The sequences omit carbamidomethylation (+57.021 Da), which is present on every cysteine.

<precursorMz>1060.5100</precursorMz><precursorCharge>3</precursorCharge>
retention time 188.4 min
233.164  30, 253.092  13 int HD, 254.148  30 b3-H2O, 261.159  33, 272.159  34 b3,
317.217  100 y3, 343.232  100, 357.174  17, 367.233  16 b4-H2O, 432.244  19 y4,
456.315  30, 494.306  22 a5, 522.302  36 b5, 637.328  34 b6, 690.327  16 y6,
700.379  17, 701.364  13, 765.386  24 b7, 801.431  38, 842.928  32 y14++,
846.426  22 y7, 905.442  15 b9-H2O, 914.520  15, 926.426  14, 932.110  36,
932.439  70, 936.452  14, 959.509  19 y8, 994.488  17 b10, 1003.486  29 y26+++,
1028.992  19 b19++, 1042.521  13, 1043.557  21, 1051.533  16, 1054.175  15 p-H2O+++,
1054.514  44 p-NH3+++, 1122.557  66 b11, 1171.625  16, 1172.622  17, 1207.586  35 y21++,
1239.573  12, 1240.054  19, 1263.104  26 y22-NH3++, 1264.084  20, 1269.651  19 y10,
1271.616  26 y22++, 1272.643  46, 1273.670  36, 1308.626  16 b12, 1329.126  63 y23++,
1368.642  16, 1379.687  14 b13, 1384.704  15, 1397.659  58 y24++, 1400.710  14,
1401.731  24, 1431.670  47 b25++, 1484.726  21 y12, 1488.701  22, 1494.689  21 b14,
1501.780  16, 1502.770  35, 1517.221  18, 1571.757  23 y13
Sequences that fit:
1. AVTLHDQGTAQWADLSSQFYLREEDIGK with an M+1 precursor, probability 0.90
PTMs: none
Species: Homo sapiens
Residues the ladder does not order: A1-V2, G8-A10, S17-Q18, I26-K28

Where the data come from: organism=Homo sapiens. Sample conditions: material: glioblastoma cell line cells. The fragmentation method was HCD.